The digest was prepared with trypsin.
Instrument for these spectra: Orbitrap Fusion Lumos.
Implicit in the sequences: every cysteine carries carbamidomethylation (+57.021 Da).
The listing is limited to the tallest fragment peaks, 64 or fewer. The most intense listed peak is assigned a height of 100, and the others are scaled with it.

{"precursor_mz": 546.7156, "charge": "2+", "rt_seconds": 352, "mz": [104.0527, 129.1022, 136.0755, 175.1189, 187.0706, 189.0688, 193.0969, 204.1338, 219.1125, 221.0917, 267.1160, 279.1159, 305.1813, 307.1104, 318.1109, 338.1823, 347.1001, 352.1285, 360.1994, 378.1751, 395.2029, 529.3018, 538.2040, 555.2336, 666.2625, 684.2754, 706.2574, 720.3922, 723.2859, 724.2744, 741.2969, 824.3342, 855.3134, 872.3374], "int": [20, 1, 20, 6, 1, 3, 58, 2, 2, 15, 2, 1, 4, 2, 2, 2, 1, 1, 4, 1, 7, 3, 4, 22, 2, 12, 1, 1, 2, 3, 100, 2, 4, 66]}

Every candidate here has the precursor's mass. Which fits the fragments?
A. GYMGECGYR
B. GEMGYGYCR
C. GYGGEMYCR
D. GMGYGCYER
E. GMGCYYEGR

Best fit: A

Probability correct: 99%
Ion assignments: y1 175.1189; y2 338.1823; y3 395.2029; y4 555.2336; y5 684.2754; y6 741.2969; y7 872.3374; b2 221.0917; b3 352.1285; y3-NH3 378.1751; y5-H2O 666.2625; y6-H2O 723.2859; y6-NH3 724.2744; y7-NH3 855.3134; a2 193.0969; int GE 187.0706; int MG 189.0688; int MGE 318.1109; int GEC 347.1001; Imm-M 104.0527; Imm-Y 136.0755